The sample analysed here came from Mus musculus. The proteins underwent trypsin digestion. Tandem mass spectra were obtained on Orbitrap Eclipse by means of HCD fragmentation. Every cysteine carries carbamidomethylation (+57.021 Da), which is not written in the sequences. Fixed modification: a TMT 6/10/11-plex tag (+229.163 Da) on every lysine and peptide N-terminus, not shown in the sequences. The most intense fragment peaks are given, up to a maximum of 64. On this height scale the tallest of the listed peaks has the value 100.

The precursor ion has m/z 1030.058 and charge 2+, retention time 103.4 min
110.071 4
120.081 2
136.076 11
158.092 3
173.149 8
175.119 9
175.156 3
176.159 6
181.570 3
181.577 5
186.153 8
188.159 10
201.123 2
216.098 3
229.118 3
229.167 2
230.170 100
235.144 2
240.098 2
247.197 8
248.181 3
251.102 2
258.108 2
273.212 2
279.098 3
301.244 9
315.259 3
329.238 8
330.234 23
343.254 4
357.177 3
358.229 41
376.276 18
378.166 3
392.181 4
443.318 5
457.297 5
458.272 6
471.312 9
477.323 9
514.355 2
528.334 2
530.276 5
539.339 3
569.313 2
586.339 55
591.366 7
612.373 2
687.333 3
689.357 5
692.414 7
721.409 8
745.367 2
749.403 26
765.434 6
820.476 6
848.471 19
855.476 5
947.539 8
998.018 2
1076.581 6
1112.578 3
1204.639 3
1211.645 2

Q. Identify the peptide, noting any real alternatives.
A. QIDYVVEQYTNTK, 99%

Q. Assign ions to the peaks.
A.
Imm-Y	136.076
int ID-CO	201.123
int TN	216.098
int ID	229.118
intact tag	230.170
int EQ-H2O	240.098
int DY-CO	251.102
int EQ	258.108
int DY	279.098
a1	330.234
int VEQ	357.177
b1	358.229
y1	376.276
int DYV	378.166
int IDY	392.181
a2	443.318
b2	471.312
y2	477.323
b3-NH3	569.313
b3	586.339
y3	591.366
y4	692.414
a4	721.409
b4	749.403
a5	820.476
b5	848.471
y5	855.476
b6	947.539
b7	1076.581
y7	1112.578
b8	1204.639
y8	1211.645

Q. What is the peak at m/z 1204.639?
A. What appears at m/z 1204.639 is b8, namely the first 8 residues (QIDYVVEQ), charge 1+.

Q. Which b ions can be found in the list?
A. b1, b2, b3, b4, b5, b6, b7 and b8.

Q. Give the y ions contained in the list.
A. y1, y2, y3, y4, y5, y7 and y8.